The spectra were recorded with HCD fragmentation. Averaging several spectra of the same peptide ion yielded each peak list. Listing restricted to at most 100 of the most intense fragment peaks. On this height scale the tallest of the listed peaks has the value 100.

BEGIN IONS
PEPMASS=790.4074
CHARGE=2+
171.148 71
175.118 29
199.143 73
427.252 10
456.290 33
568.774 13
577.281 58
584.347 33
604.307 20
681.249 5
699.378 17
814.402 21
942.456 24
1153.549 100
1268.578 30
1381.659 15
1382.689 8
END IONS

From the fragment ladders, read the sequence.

For precursor m/z 790.4074 and charge 2+: neutral mass 1578.800 Da.

Start at 19.018 (water plus a proton) and follow the y series from the C-terminus:
y1 175.118: +156.100 = R
y(n) 456.290: +281.172 = a gap of unknown composition
y(n) 584.347: +128.057 = Q
y(n) 699.378: +115.031 = D
y(n) 814.402: +115.024 = D
y(n) 942.456: +128.054 = Q
y(n) 1153.549: +211.093 = tentatively N + P, order unknown
y(n) 1268.578: +115.029 = D
y(n) 1381.659: +113.081 = L/I
Whole peptide (MH+) minus the last y ion: 198.15 = perhaps V + V

b ions read from the N-terminal end; the starting point is a proton (1.007):
b2 199.143: +198.136 = perhaps V + V
b4 427.252: +228.109 = tentatively D + L/I, or E + V, or M + P, order unknown

These singly charged ions give only part of the sequence: <198.136>LD<211.093>QDDQ<281.172>R. Mass does not tell L from I, so L stands for either.

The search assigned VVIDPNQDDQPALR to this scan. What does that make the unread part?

198.136 = VV (calculated 198.137)
211.093 = PN (calculated 211.096)
281.172 = PAL (calculated 281.174)
The whole peptide comes to 1578.800 Da, against 1578.800 measured.

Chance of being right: 0.99
Annotated peaks: 175.118 is y1+ | 456.290 is y4+ | 584.347 is y5+ | 699.378 is y6+ | 814.402 is y7+ | 942.456 is y8+ | 1153.549 is y10+ | 577.281 is y10++ | 1268.578 is y11+ | 1381.659 is y12+ | 199.143 is b2+ | 427.252 is b4+ | 171.148 is a2+